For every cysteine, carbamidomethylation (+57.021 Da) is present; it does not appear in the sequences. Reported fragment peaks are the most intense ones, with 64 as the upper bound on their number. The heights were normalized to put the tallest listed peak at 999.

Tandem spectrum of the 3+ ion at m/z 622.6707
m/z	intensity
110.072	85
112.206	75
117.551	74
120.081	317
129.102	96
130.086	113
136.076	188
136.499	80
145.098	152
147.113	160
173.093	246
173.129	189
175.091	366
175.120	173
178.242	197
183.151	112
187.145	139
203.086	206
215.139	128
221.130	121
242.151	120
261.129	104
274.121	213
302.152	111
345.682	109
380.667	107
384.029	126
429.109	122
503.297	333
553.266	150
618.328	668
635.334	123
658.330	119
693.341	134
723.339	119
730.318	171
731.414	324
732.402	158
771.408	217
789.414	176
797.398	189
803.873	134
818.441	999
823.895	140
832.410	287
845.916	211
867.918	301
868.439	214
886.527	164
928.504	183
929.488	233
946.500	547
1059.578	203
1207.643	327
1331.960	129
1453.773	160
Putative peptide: TATFSISVLQSLDTQVR (99%)
Molecular formula: C81H136N22O28; Error: +0.4 ppm; Bonds covered: 8 of 16
Labelled peaks: F immonium at 120.081, a2 at 145.098, b2 at 173.093, y1 at 175.120, y4 at 503.297, y5 at 618.328, y6 at 731.414, b8-H2O at 789.414, y7 at 818.441, y8 at 946.500, y9 at 1059.578

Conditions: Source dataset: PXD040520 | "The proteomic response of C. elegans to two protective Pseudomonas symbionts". The material is from Caenorhabditis elegans. Sample details: material: whole body; genotype: wild type; treatment: Pseudomonas lurida MYb11; time: 12 h post L4 (young adult); medium: peptone-free medium plates. Proteolytic enzyme: trypsin. The peptide ions were fragmented by HCD; the mass spectrometer was Orbitrap Fusion Lumos.